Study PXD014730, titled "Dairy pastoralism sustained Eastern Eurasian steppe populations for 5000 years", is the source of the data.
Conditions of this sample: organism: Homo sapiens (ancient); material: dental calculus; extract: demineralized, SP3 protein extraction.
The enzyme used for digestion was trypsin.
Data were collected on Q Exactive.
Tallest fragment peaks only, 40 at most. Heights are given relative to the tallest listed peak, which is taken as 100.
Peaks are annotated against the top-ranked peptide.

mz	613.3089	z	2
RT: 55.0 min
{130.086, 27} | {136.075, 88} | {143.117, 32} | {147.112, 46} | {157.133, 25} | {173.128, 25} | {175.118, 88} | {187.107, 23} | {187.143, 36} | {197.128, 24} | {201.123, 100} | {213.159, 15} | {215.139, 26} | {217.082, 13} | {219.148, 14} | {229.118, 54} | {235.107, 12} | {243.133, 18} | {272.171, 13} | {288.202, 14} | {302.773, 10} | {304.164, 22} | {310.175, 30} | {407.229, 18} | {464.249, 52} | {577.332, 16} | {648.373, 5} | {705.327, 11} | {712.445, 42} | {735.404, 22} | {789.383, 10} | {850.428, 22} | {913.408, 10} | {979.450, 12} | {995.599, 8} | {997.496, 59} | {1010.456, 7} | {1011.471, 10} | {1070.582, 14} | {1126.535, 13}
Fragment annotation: 147.112 -> y1, 310.175 -> y2, 407.229 -> y3, 464.249 -> y4, 577.332 -> y5, 648.373 -> y6, 735.404 -> y7, 850.428 -> y8, 997.496 -> y9, 1126.535 -> y10, 229.118 -> b2, 130.086 -> y1-17, 201.123 -> a2, 136.075 -> immonium Y
What it could be:
1) VQ[Deamidated]FN[Deamidated]SAIGPYK - 99%
Modified residues: deamidation on Q2 and deamidation on N4
Molecular formula: C57H84N12O18
Theoretical neutral mass: 1224.6027 Da
Backbone bonds with an ion: 10 of 10
Order not fixed by the main ion series: none